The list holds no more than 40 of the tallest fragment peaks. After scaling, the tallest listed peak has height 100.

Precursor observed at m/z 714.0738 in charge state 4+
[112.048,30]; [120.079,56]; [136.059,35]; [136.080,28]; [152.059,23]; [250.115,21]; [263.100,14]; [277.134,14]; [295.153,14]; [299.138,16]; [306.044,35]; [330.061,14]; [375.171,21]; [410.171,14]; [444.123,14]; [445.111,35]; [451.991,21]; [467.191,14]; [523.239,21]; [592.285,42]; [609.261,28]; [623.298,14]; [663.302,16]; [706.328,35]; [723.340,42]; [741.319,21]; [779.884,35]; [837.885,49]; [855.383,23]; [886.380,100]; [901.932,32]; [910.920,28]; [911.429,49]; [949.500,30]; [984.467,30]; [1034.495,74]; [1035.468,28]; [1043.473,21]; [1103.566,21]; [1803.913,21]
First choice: (cam)-M(ox)VAFSNYFFDTTQGHSQINGC(cam)TVR 35%
Ions assigned: imm F 120.079, int FD 263.100, b3 375.171, int FFD 410.171, y5 592.285, b5 609.261, y6 706.328, y14^2 779.884, b7 886.380, y16-H2O^2 901.932, y16^2 910.920, y16^2 isotope 911.429, y17^2 984.467, y9 1034.495

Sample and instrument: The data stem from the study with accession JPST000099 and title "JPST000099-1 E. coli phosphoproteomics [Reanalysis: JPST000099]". The sample comes from Escherichia coli. Experimental condition: extract: phosphopeptide enrichment. Digestion was done with trypsin. The instrument in this experiment was TripleTOF 5600.